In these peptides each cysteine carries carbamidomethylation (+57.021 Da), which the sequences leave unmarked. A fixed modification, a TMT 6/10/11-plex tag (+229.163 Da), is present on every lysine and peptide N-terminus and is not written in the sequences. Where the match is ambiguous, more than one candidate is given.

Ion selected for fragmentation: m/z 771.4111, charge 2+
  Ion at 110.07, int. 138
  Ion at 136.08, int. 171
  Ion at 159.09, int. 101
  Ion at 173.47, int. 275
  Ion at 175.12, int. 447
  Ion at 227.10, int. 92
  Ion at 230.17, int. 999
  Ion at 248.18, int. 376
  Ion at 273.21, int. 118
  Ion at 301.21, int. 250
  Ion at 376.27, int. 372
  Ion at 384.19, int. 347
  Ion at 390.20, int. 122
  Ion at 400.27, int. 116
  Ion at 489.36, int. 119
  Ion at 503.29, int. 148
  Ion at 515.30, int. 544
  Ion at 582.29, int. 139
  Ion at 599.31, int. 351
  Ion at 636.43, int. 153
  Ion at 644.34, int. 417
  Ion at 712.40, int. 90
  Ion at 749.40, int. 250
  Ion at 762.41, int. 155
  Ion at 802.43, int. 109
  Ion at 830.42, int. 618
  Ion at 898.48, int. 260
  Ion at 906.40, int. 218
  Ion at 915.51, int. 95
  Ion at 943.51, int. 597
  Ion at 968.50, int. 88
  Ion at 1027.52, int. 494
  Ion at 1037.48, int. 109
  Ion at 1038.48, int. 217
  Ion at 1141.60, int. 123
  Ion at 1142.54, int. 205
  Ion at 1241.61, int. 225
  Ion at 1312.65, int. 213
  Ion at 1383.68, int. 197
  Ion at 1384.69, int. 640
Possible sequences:
* CALCGDFLK, fairly confident, 90%
Modifications: only the fixed ones
Monoisotopic mass: 1540.8148 Da
Precursor error: -4.6 ppm
Matched intensity: 21%
Bond coverage: 5 of 8
Protein: Protein kinase C-like (CTHT_0037100, G0S7P8)
Species: Chaetomium thermophilum
Observed mass: 1540.808 Da
Residues whose order the peaks leave open: A2-L3, C4-D6
Annotation: 230.17 [whole tag], 376.27 [y1], 390.20 [b1], 489.36 [y2], 636.43 [y3], 762.41 [precursor-H2O++], 906.40 [b6], 968.50 [y6]

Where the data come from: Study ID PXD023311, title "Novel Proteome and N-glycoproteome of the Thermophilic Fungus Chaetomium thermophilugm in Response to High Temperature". Source species: Thermochaetoides thermophila. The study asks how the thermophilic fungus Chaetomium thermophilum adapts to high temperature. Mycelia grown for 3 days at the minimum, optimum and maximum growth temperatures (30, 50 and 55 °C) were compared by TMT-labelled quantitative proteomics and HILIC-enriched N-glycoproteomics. Sample details: strain: CGMCC 3.17990; material: mycelium; medium: CCM medium; time: 3 days growth; temperature: 30, 50 and 55 °C mixed in one TMT set; fraction: 10. Enzymatic digestion was performed using trypsin. Spectra from Q Exactive Plus, fragmentation method HCD.